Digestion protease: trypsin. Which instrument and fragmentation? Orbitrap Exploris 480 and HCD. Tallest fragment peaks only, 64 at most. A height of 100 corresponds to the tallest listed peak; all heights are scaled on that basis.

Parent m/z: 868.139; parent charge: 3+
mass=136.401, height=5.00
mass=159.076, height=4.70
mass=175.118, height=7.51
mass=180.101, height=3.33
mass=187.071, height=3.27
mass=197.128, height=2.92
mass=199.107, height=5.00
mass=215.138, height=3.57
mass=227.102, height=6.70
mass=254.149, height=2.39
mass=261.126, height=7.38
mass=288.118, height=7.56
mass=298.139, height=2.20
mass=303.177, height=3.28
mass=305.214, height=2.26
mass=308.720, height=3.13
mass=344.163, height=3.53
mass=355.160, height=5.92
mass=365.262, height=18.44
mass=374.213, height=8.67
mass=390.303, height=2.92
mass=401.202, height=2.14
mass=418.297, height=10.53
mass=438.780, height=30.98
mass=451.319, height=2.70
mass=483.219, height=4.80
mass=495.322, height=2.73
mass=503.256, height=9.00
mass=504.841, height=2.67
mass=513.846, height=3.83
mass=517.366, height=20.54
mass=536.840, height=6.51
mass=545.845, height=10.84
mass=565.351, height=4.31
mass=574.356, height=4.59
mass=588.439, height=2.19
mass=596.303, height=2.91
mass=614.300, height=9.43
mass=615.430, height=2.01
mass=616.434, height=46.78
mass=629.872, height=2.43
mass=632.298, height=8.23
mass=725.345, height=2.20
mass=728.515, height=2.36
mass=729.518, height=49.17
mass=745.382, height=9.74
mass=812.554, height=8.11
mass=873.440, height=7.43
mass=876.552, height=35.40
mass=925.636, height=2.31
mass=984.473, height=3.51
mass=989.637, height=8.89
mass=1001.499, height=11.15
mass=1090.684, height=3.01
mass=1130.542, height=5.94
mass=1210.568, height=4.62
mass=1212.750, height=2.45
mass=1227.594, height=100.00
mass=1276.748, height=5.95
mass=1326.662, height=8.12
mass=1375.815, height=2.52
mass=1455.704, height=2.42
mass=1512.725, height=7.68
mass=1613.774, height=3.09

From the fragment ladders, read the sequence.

The precursor at m/z 868.139, charge 3+, has a neutral mass of 2601.395 Da.

y series, read from the C-terminus, beginning at water plus a proton (19.018):
y1 175.118: +156.100 = R
y2 303.177: +128.059 = Q
y3 374.213: +71.036 = A
y4 503.256: +129.043 = E
y5 632.298: +129.042 = E
y6 745.382: +113.084 = L/I
y7 873.440: +128.058 = Q
y8 1001.499: +128.059 = Q
y9 1130.542: +129.043 = E
y10 1227.594: +97.052 = P
y11 1326.662: +99.068 = V
y12 1455.704: +129.042 = E
y13 1512.725: +57.021 = G
y14 1613.774: +101.049 = T
MH+ exceeds the last y ion by 988.63, corresponding to an open gap

b series, reading in from the N-terminus, initial value a proton (1.007):
b1 418.297: +417.290 = L/I with the terminal +304.21
b2 517.366: +99.069 = V
b3 616.434: +99.068 = V
b4 729.518: +113.084 = L/I
b5 876.552: +147.034 = M(+15.99)
b6 989.637: +113.085 = L/I
b7 1090.684: +101.047 = T
b 1276.748: +186.064 = a gap consistent with W, or A + D, or E + G
b 1375.815: +99.067 = V

The spectrum matches [TMTpro]-IVVLM[Oxidation]LTGEVPEQQLEEAQR, whose calculated mass is 2601.401 Da. The mass differences alone cannot distinguish L from I.

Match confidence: 0.99
Peak annotations: 175.118: y1 | 303.177: y2 | 374.213: y3 | 503.256: y4 | 632.298: y5 | 745.382: y6 | 873.440: y7 | 1001.499: y8 | 1130.542: y9 | 1227.594: y10 | 614.300: y10 2+ | 1326.662: y11 | 1455.704: y12 | 1512.725: y13 | 1613.774: y14 | 418.297: b1 | 517.366: b2 | 616.434: b3 | 729.518: b4 | 876.552: b5 | 989.637: b6 | 1090.684: b7 | 1276.748: b9 | 1375.815: b10 | 984.473: y8-NH3 | 1210.568: y10-NH3 | 812.554: b5-CH4SO | 925.636: b6-CH4SO | 1212.750: b9-CH4SO | 390.303: a1 | 588.439: a3 | 159.076: TG internal | 187.071: GE internal | 197.128: VP internal | 199.107: PE-CO internal | 215.138: LT internal | 227.102: PE internal | 261.126: LM[Oxidation] internal | 288.118: TGE internal | 355.160: PEQ internal | 401.202: LTGE internal | 483.219: PEQQ internal | 596.303: PEQQL internal | 725.345: PEQQLE internal | 305.214: whole tag